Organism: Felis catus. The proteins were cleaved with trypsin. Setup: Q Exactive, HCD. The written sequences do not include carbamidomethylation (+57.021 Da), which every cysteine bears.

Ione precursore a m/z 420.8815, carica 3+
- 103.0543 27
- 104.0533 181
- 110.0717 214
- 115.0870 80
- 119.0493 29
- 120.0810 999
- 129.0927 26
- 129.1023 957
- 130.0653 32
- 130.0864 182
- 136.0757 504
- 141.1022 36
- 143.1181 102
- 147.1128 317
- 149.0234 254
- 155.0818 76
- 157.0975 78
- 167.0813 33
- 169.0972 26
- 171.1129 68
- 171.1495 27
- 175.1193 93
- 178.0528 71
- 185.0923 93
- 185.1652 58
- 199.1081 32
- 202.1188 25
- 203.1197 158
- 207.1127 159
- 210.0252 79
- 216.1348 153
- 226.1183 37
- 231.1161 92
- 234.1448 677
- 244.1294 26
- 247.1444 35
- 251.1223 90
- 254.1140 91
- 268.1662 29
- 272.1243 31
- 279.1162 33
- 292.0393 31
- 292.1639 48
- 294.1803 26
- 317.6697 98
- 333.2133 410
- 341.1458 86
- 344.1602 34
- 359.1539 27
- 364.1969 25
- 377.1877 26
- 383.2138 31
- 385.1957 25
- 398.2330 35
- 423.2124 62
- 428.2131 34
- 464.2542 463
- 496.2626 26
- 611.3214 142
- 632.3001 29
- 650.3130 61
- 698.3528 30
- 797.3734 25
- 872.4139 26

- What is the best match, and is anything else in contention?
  {"YKPSSSFMVSK": 0.99}

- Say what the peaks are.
  imm(M) 104.05
imm(F) 120.08
y(1)-H2O 129.10
y(1)-NH3 130.09
imm(Y) 136.08
y(1) 147.11
int. PS-CO 157.10
int. PS-H2O 167.08
int. PS 185.09
int. MV-CO 203.12
y(2)-H2O 216.13
int. MV 231.12
y(2) 234.14
int. FM-CO 251.12
int. PSS-H2O 254.11
int. PSS 272.12
int. FM 279.12
b(2) 292.16
y(3) 333.21
int. PSSS 359.15
y(4) 464.25
y(5) 611.32
b(6)-H2O 632.30
b(6) 650.31
y(6) 698.35
b(7) 797.37
y(8) 872.41

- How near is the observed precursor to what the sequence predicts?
  A theoretical m/z of 420.8813 puts the error at +0.5 ppm.

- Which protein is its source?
  LCCL domain-containing protein (CRISPLD2, A0ABI7WHY0), residues 373 to 383.

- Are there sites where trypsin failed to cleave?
  Zero missed sites.

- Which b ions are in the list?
  b2, b6 and b7.